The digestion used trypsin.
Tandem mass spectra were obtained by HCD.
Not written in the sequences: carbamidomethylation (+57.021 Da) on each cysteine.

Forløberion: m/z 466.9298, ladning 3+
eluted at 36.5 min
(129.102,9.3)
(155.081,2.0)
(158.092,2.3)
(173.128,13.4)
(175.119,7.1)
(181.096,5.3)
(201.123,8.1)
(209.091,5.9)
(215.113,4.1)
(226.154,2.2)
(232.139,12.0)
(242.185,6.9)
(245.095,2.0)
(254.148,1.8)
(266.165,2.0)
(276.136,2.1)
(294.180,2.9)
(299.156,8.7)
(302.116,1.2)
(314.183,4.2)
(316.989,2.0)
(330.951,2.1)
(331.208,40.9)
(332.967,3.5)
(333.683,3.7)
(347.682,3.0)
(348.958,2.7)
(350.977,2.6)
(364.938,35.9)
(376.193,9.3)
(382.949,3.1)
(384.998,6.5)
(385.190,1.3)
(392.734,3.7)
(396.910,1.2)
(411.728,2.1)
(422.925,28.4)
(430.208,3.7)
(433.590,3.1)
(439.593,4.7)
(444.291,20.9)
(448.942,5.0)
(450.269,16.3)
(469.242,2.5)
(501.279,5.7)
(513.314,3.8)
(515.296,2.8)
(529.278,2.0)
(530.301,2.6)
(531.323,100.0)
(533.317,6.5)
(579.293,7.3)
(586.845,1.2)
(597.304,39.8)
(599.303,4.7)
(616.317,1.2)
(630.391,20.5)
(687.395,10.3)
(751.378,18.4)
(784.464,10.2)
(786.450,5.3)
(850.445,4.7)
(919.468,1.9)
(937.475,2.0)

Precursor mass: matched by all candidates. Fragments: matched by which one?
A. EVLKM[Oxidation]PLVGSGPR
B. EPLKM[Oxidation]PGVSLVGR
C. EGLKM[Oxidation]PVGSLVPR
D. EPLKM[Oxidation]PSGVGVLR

Answer: B (EPLKM[Oxidation]PGVSLVGR).

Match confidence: firm
Peak annotations:
155.081 → internal-PG
158.092 → y1-17
173.128 → internal-SL-28
175.119 → y1
201.123 → internal-SL
209.091 → b2-18
215.113 → y2-17
232.139 → y2
242.185 → internal-LK
245.095 → internal-M[Oxidation]P
254.148 → internal-PGV
266.165 → y5^2
276.136 → internal-KM[Oxidation]
299.156 → b5-18^2
302.116 → internal-M[Oxidation]PG
314.183 → y3-17
331.208 → y3
347.682 → b6-18^2
376.193 → b7-18^2
392.734 → y8^2
430.208 → internal-KM[Oxidation]PG
444.291 → y4
450.269 → b4-18
469.242 → b9-18^2
513.314 → y5-18
530.301 → y10^2
531.323 → y5
586.845 → y11^2
597.304 → b5-18
630.391 → y6
751.378 → b7-18
784.464 → y8
850.445 → b8-18
937.475 → b9-18